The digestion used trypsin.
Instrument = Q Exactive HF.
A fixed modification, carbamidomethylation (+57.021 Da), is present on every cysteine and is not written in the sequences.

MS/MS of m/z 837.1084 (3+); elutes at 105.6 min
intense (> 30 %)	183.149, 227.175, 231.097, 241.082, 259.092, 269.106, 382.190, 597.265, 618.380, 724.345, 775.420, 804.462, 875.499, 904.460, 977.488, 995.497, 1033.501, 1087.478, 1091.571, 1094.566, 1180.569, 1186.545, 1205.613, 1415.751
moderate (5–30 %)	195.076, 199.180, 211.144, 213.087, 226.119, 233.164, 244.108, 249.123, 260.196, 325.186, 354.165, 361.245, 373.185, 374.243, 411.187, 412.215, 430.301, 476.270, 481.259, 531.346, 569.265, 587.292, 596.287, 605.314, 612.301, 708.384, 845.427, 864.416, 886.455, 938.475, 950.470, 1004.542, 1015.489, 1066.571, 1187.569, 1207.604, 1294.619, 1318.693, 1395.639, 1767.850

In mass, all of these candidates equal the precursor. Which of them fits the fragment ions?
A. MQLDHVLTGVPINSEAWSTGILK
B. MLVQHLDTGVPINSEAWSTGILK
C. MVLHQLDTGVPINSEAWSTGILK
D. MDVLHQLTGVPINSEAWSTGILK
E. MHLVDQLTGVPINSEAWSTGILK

E (MHLVDQLTGVPINSEAWSTGILK). Matched b and y ions stand at 17 for A, 15 for B, 16 for C, 17 for D and 20 for E.

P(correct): 0.99
Peak assignments: 183.149 is internal-PI-CO; 199.180 is internal-IL-CO; 211.144 is internal-PI; 227.175 is internal-IL; 260.196 is y2; 269.106 is b2; 325.186 is internal-PIN; 354.165 is b6-NH3++; 382.190 is b3; 430.301 is y4; 481.259 is b4; 531.346 is y5; 596.287 is b5; 612.301 is internal-PINSEA; 618.380 is y6; 708.384 is y13++; 724.345 is b6; 804.462 is y7; 875.499 is y8; 938.475 is b8; 977.488 is b9-H2O; 995.497 is b9; 1004.542 is y9; 1066.571 is a10; 1091.571 is y10; 1094.566 is b10; 1205.613 is y11; 1318.693 is y12; 1415.751 is y13
Probably mixed in: EELGWKPQFTNFEEGLEDTIK [z=3] - 259.092 is b2; 361.245 is y3; 476.270 is y4; 605.314 is y5; 775.420 is y7; 904.460 is y8; 1033.501 is y9; 1180.569 is y10; 1294.619 is y11; 1767.850 is y15